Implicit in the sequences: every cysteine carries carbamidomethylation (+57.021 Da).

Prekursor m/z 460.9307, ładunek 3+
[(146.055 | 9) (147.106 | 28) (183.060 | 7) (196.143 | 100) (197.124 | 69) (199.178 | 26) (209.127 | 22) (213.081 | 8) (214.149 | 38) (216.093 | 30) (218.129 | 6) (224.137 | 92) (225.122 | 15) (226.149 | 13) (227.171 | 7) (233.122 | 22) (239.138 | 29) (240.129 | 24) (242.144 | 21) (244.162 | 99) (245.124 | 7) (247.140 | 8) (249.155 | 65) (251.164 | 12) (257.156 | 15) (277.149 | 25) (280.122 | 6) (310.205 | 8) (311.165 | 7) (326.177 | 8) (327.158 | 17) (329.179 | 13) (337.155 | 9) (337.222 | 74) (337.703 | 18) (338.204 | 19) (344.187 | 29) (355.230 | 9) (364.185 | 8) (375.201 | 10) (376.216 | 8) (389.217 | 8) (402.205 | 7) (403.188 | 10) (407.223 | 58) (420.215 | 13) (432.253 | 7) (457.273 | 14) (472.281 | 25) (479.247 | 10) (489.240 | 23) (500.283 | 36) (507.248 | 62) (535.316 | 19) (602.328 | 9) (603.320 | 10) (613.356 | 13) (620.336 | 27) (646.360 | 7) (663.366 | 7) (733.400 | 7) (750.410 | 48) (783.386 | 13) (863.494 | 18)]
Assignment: QLIYLSQKYPK (confidence 99%)
Calculated mass: 1379.7813 Da
Intensity explained: 53%
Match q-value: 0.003
Organism: Gallus gallus
Stretches of unproven order: Q1-L2
Assignments:
m/z 244.162: y2
m/z 224.137: b2-H2O
m/z 337.222: b3-H2O
m/z 507.248: SQKY internal
m/z 407.223: y3
m/z 750.410: y6
m/z 214.149: a2
m/z 500.283: b4-H2O
m/z 344.187: SQK internal
m/z 147.106: y1
m/z 242.144: b2
m/z 338.204: b3-NH3
m/z 535.316: y4
m/z 863.494: y7
m/z 225.122: b2-NH3
m/z 457.273: LSQK internal
m/z 420.215: QKY internal
m/z 226.149: y2-H2O
m/z 329.179: LSQ internal
m/z 613.356: b5-H2O
m/z 355.230: b3
m/z 326.177: SQK-H2O internal
m/z 389.217: y3-H2O
m/z 364.185: YLS internal
m/z 646.360: y5-NH3
m/z 311.165: LSQ-H2O internal
m/z 432.253: y7^2
m/z 733.400: y6-NH3
m/z 663.366: y5

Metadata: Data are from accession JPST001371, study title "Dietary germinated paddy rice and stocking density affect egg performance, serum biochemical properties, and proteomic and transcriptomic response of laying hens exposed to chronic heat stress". The sample was sourced from Gallus gallus. Serum proteins reduced with DTT, alkylated with iodoacetamide, trypsin-digested; nanoLC on C18 (30 min gradient) coupled to Bruker impact II Q-TOF, positive-mode CID MS/MS; each sample injected in triplicate. Proteolysis: trypsin.